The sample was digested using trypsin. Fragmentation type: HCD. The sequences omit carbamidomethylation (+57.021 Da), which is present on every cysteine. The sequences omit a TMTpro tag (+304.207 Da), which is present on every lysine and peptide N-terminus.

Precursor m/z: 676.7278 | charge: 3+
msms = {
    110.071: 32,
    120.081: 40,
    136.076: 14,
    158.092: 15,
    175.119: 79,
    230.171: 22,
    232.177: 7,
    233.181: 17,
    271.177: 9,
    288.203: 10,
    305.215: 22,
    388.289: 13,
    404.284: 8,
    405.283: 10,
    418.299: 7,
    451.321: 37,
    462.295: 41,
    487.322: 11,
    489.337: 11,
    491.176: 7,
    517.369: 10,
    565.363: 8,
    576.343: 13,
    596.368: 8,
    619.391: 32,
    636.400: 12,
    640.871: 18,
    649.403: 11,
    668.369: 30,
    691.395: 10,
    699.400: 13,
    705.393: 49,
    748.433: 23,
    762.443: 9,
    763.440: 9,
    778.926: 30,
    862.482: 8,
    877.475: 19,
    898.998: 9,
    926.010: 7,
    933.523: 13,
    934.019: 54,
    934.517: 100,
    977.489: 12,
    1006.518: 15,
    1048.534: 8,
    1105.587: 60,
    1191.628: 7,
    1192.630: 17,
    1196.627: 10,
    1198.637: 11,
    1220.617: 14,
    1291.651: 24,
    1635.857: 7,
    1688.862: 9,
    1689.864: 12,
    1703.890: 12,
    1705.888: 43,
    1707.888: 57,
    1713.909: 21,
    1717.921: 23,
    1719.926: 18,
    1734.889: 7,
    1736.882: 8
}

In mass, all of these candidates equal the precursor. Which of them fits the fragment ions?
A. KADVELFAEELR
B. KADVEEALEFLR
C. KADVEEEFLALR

Which one? C, KADVEEEFLALR. Number of matched b and y ions: 9 for A, 11 for B and 14 for C.

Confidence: 99%
Identified fragments: y(1) = 175.12, y(9) = 1105.59, b(7)^2 = 705.39, b(3)^2 = 462.30, imm. F = 120.08, y(5) = 619.39, b(8)^2 = 778.93, y(11) = 1291.65, y(6) = 748.43, tag ion = 305.22, y(7) = 877.48, b(6)^2 = 640.87, y(1)-NH3 = 158.09, y(8) = 1006.52, y(10) = 1220.62, b(5)^2 = 576.34, y(2) = 288.20, y(2)-NH3 = 271.18, b(10)-NH3^2 = 862.48